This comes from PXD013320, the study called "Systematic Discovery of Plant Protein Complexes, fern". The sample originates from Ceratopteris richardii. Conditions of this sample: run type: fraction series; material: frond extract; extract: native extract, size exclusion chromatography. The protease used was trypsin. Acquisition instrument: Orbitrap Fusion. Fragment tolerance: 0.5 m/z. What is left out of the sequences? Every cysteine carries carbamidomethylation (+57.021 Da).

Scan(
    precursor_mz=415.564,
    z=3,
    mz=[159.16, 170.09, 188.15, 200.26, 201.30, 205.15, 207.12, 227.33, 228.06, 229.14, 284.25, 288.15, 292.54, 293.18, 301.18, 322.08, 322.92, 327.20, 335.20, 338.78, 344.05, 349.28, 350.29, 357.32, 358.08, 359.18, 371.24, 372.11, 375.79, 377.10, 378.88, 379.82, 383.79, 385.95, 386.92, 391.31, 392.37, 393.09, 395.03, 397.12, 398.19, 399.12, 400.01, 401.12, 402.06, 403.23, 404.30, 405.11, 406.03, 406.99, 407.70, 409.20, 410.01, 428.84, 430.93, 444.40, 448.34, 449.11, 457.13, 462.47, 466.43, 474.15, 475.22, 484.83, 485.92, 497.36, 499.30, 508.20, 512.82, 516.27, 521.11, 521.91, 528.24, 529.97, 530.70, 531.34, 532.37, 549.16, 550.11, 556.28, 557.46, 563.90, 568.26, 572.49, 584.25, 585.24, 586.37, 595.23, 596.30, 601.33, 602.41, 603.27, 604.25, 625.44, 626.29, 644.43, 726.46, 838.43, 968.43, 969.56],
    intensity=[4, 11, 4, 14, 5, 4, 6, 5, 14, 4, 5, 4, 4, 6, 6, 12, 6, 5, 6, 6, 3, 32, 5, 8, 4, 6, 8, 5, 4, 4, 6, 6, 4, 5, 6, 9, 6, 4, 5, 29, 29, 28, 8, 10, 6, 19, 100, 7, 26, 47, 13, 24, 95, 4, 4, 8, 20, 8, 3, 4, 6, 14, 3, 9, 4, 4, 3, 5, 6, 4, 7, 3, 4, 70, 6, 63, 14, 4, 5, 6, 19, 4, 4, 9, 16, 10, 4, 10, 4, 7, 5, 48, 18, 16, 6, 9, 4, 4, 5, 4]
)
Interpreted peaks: a2 (322.08), y7^2 (391.31), b6^2 (401.12), parent-18^3 (410.01), y4 (444.40), y8^2 (448.34), y9^2 (529.97), y5 (531.34), y5 M+1 (532.37), b4-17 (584.25), b4 (601.33), y6 (644.43)
Ranking: {"WYNHISALLK": "high, 99%"}
Modified residues: none | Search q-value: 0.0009 | Species: Ceratopteris richardii | Neutral mass: 1243.670 Da | Stretches of unproven order: A7-K10